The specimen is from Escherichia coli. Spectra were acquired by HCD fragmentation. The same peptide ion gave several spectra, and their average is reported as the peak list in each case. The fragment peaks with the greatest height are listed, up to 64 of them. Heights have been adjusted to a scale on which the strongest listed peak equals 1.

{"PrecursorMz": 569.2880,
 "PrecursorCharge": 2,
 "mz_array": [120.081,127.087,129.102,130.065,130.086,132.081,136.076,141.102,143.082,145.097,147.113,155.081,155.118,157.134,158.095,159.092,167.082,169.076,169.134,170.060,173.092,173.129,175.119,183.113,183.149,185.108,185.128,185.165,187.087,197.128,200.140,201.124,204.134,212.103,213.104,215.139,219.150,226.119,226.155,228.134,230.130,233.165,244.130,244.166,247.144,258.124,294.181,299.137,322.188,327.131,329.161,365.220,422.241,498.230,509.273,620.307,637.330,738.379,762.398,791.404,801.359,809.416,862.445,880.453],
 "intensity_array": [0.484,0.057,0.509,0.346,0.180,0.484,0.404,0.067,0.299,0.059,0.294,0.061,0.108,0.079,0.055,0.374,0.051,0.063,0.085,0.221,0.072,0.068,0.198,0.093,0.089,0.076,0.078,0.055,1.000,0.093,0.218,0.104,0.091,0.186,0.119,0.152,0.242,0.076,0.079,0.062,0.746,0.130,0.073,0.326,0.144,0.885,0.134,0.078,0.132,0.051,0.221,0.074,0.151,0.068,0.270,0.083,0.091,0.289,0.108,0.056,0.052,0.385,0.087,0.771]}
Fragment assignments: b2 at 258.124; y9 at 880.453; a2 at 230.130; y1-18 at 129.102; imm(F) at 120.081; y8 at 809.416; imm(W) at 159.092; int. AA at 143.082; y1 at 147.113; y7 at 738.379; y5 at 509.273; b3 at 329.161; y1-17 at 130.086; y4 at 422.241; y2 at 294.181; y6 at 637.330; y9-18 at 862.445; y6-17 at 620.307; int. AAT-18 at 226.119; y3 at 365.220; int. AAT at 244.130; int. AT at 173.092; int. AT-18 at 155.081; int. AT-28 at 145.097; y8-18 at 791.404
What it could be: {"AWAATQSGAFK": "99%"}
PTMs: none | Calculated monoisotopic mass: 1136.5615 Da | Explained intensity: 52% | Stretches of unproven order: A1-W2